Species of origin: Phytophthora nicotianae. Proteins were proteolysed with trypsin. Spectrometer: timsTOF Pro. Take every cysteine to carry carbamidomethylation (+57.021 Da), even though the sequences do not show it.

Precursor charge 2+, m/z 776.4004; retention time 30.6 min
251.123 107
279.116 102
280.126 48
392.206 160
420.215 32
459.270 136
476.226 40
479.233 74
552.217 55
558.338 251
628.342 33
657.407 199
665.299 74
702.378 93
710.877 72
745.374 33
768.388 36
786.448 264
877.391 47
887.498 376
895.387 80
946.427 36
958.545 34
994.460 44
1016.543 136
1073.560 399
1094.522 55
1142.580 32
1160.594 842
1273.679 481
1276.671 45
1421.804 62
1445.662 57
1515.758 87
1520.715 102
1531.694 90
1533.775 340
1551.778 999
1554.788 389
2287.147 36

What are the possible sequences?
MFISGETEVVGNLR
Probability: 0.99
Other contenders: nothing close

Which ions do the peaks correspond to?
251.123 a_2, 279.116 b_2, 392.206 b_3, 459.270 y_4, 479.233 b_4, 558.338 y_5, 628.342 y_12-H2O(2+), 657.407 y_6, 665.299 b_6, 710.877 y_13(2+), 786.448 y_7, 887.498 y_8, 895.387 b_8, 994.460 b_9, 1016.543 y_9, 1073.560 y_10, 1142.580 y_11-H2O, 1160.594 y_11, 1273.679 y_12